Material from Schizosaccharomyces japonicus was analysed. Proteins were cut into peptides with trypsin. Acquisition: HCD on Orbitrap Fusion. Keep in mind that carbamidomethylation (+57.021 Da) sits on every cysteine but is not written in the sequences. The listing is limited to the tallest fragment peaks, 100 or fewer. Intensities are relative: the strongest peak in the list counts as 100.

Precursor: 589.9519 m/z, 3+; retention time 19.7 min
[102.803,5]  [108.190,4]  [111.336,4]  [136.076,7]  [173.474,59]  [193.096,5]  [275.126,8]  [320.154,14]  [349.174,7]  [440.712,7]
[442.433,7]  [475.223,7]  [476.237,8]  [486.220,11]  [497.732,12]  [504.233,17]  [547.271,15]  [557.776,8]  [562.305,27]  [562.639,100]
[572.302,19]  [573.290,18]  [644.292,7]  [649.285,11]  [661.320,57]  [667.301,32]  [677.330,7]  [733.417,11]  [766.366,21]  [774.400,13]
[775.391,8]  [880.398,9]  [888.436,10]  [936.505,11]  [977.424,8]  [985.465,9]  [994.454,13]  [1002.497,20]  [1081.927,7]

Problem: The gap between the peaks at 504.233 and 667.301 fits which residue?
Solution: The spacing comes out at 163.068. That corresponds to tyrosine (Y), residue mass 163.063.

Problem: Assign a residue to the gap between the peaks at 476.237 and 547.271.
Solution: Peak-to-peak difference 71.034; matches alanine (A), residue mass 71.037.

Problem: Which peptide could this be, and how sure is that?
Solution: {"HHQTYVNNLNAAEEK": 0.99}

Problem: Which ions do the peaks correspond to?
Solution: 136.08 -> imm Y, 275.13 -> b2, 440.71 -> b7++, 476.24 -> y4, 486.22 -> b4-H2O, 497.73 -> b8++, 504.23 -> b4, 547.27 -> y5, 644.29 -> y6-NH3, 649.29 -> b5-H2O, 661.32 -> y6, 667.30 -> b5, 766.37 -> b6, 774.40 -> y7, 880.40 -> b7, 888.44 -> y8, 977.42 -> b8-NH3, 985.47 -> y9-NH3, 994.45 -> b8, 1002.50 -> y9

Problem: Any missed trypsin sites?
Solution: No missed cleavages.